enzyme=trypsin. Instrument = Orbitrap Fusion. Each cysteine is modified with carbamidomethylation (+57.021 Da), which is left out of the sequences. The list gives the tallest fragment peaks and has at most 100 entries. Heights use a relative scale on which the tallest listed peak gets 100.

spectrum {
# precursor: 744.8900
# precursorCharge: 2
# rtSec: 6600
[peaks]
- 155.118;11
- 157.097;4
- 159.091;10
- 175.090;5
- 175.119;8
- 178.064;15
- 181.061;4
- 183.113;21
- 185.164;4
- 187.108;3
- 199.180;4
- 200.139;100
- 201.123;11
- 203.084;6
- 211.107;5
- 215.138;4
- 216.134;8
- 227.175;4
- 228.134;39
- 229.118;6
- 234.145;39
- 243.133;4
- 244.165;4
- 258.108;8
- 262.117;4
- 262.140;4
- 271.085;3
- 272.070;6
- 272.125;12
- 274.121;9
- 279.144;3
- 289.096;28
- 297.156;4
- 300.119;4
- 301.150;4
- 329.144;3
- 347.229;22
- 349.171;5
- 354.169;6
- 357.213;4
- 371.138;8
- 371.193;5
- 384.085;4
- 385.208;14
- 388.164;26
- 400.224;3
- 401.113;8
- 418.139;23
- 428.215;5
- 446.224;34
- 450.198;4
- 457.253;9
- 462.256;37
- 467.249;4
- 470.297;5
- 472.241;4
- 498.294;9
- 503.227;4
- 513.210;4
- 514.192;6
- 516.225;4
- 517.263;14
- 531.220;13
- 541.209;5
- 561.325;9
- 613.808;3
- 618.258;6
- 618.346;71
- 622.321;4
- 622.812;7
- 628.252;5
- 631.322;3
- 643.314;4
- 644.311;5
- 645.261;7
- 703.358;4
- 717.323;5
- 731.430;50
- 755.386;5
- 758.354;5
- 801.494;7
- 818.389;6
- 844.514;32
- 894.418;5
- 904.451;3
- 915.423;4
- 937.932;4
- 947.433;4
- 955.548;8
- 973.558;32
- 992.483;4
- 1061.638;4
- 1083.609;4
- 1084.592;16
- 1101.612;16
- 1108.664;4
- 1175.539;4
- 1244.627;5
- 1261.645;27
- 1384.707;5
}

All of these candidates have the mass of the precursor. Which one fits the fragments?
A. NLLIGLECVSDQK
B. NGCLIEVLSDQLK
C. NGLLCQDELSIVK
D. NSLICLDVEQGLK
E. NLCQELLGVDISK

E = NLCQELLGVDISK. Matching the b and y ions to the spectrum gives 3 for A, 0 for B, 0 for C, 0 for D and 16 for E.

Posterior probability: 99%
Fragment matches: y2 (234.145), y3 (347.229), y4 (462.256), y5 (561.325), y6 (618.346), y7 (731.430), y8 (844.514), y9 (973.558), y10 (1101.612), y11 (1261.645), y11++ (631.322), b2 (228.134), b3 (388.164), b4 (516.225), b5 (645.261), b6 (758.354), y2-H2O (216.134), y7-H2O++ (357.213), y9-H2O (955.548), y10-H2O (1083.609), y10-NH3 (1084.592), y11-NH3 (1244.627), y11-H2O++ (622.321), y11-NH3++ (622.812), b2-NH3 (211.107), b3-NH3 (371.138), a2 (200.139), internal-GV (157.097), internal-IS-H2O (183.113), internal-LL-CO (199.180), internal-IS (201.123), internal-EL-CO (215.138), internal-LL (227.175), internal-DI (229.118), internal-EL (243.133), internal-QE (258.108), internal-GVD (272.125), internal-CQ (289.096), internal-QEL (371.193), internal-LGVD (385.208), internal-CQE (418.139), internal-LCQE (531.220)
Another precursor seems to contribute: MAASAADVINLDLEDSVAPSDK, charge 3, m/z 744.69; its peaks: b2 (203.084), y2 (262.140), b3 (274.121), y3 (349.171), y4 (446.224), b6 (503.227), y5 (517.263), b7 (618.258), y7 (703.358), b8 (717.323), y8 (818.389), y9 (947.433), y11 (1175.539)